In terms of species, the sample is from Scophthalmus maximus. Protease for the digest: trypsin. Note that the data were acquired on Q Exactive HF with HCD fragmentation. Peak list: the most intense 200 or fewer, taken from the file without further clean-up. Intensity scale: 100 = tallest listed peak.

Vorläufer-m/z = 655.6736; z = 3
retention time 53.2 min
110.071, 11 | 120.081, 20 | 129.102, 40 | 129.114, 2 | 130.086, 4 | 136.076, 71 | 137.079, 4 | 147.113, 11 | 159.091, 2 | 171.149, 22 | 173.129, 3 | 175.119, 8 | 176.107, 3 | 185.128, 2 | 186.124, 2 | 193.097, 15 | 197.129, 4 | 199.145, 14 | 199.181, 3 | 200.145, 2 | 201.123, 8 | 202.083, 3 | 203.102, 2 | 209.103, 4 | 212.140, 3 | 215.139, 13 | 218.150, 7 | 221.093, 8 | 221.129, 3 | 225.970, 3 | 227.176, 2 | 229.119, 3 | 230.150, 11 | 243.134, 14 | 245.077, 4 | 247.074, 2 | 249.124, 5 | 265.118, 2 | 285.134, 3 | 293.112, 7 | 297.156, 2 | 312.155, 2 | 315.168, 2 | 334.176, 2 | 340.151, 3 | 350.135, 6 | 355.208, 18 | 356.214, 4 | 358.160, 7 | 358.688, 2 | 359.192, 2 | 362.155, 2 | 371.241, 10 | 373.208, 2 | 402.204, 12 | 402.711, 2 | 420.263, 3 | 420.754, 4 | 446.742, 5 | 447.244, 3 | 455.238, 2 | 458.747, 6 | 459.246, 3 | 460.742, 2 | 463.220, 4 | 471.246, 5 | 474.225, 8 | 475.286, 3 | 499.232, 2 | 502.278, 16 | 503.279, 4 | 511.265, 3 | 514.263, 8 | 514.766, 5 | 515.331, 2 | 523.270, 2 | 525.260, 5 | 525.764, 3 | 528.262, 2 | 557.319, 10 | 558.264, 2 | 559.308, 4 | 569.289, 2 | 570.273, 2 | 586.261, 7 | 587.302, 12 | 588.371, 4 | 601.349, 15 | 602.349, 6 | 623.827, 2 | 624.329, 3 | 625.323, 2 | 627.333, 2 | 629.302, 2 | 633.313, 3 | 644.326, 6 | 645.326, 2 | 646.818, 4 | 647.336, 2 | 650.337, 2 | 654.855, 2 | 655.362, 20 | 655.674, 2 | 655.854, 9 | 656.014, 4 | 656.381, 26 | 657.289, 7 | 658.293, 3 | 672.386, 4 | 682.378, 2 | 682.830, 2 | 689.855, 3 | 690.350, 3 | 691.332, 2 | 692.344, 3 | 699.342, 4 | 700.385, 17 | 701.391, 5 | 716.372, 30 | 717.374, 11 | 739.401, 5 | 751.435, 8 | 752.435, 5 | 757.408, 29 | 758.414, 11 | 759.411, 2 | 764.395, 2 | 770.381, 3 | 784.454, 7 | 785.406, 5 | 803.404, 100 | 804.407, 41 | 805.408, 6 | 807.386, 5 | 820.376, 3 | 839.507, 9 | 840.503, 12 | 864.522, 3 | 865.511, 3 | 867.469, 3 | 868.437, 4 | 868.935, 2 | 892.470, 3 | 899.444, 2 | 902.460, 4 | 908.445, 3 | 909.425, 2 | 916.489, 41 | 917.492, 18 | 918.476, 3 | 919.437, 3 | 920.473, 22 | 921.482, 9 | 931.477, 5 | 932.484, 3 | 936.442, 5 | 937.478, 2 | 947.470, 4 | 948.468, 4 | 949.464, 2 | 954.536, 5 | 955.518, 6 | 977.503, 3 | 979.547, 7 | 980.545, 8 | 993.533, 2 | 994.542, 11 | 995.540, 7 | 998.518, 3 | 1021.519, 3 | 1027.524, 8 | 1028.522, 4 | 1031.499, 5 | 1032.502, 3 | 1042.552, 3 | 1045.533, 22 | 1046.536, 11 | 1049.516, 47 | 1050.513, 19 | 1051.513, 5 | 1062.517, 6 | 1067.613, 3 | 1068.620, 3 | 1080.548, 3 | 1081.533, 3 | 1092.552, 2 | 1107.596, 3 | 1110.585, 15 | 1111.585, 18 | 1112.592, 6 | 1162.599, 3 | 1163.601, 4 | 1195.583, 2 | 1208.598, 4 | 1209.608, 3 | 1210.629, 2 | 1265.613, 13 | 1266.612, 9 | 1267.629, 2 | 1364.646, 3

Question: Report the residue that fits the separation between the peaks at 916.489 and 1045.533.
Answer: The difference is 129.044, which corresponds to glutamate (E), residue mass 129.043.

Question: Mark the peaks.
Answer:
y1 147.113
y2 218.150
y3 355.208
y4 502.278
y5 601.349
y6 716.372
y6 2+ 358.688
y7 803.404
y7 2+ 402.204
y8 916.489
y8 2+ 458.747
y9 1045.533
y9 2+ 523.270
y10 1208.598
y11 1265.613
y11 2+ 633.313
y12 2+ 689.855
y15 2+ 868.437
b2 230.150
b3 359.192
b4 474.225
b5 587.302
b6 700.385
b7 757.408
b8 920.473
b8 2+ 460.742
b9 1049.516
b9 2+ 525.260
b10 1162.599
b11 2+ 625.323
b12 1364.646
b12 2+ 682.830
y1-H2O 129.102
y1-NH3 130.086
y2-NH3 201.123
y6-NH3 699.342
y9-H2O 1027.524
y9-H2O 2+ 514.263
b2-H2O 212.140
b5-H2O 569.289
b5-NH3 570.273
b6-H2O 682.378
b7-H2O 739.401
b8-H2O 902.460
b9-H2O 1031.499
a5 559.308
a9 1021.519
p 3+ 655.674
int(GY-CO) 193.097
int(LL-CO) 199.181
int(HA) 209.103
int(EI-CO) 215.139
int(GY) 221.093
int(LL) 227.176
int(DL) 229.119
int(EI) 243.134
int(ED) 245.077
int(YE-CO) 265.118
int(FH) 285.134
int(YE) 293.112
int(LGY) 334.176
int(EDL-H2O) 340.151
int(GYE) 350.135
int(EDL) 358.160
int(VFHA) 455.238
int(LGYE) 463.220
int(EDLL) 471.246
int(DVFH) 499.232
immonium H 110.071
immonium F 120.081
immonium Y 136.076
immonium Y isotope 137.079
y3 isotope 356.214
y8 2+ isotope 459.246
y4 isotope 503.279
y9-H2O 2+ isotope 514.766
b9 2+ isotope 525.764
y5 isotope 602.349
p 3+ isotope 656.014
b6 isotope 701.391
y6 isotope 717.374
b7 isotope 758.414
b7 2nd isotope 759.411
y7 isotope 804.407
y7 2nd isotope 805.408
y15 2+ isotope 868.935
y8 isotope 917.492
b8 isotope 921.482
y9-H2O isotope 1028.522
b9-H2O isotope 1032.502
y9 isotope 1046.536
b9 isotope 1050.513
b9 2nd isotope 1051.513
b10 isotope 1163.601
y10 isotope 1209.608
y11 isotope 1266.612

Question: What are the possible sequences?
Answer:
1) TKEDLLGYEISDVFHAK: 0.99
Probable second peptide in the scan: VVMDLYLTQVK/2 at m/z 654.87, with b2 199.145, y4 475.286, y5 588.371, y6 751.435, y7 864.522, y8 979.547, y9 1110.585